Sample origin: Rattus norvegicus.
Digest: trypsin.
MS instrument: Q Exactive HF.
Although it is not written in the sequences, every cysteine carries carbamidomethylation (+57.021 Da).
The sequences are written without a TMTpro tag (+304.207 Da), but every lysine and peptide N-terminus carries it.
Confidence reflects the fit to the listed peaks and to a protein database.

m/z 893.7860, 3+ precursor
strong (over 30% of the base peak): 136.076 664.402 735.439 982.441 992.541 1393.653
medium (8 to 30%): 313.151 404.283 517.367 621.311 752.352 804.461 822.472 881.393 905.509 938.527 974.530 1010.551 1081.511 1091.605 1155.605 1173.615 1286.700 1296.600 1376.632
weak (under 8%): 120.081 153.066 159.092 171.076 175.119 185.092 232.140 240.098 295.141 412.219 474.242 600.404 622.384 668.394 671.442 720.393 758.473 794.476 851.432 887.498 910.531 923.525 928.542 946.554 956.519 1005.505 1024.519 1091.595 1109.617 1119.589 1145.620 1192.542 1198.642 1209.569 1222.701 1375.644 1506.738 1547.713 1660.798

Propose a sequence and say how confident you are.
VLM[+15.9949]ASTSYLPSQVTEMFNQGR
Estimated probability: 0.99

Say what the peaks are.
y1 +R at 175.119; y2 +G at 232.140; y4 +NQ at 474.242; y5 +F at 621.311; y6 +M at 752.352; y7 +E at 881.393; y8 +T at 982.441; y9 +V at 1081.511; y10 +Q at 1209.569; y11 +S at 1296.600; y12 +P at 1393.653; y13 +L at 1506.738; b1 +V at 404.283; b2 +L at 517.367; b3 +M[+15.9949] at 664.402; b4 +A at 735.439; b5 +S at 822.472; b6 +T at 923.525; b7 +S at 1010.551; b8 +Y at 1173.615; b9 +L at 1286.700; y10-NH3 at 1192.542; y12-H2O at 1375.644; y12-NH3 at 1376.632; b3-CH4SO at 600.404; b4-CH4SO at 671.442; b5-CH4SO at 758.473; b5-H2O at 804.461; b6-H2O at 905.509; b7-CH4SO at 946.554; b7-H2O at 992.541; b8-CH4SO at 1109.617; b8-H2O at 1155.605; b9-CH4SO at 1222.701; a5 at 794.476; a8 at 1145.620; int. PS at 185.092; int. PSQ-H2O at 295.141; int. PSQ at 313.151; int. PSQV at 412.219; imm(F) at 120.081; imm(Y) at 136.076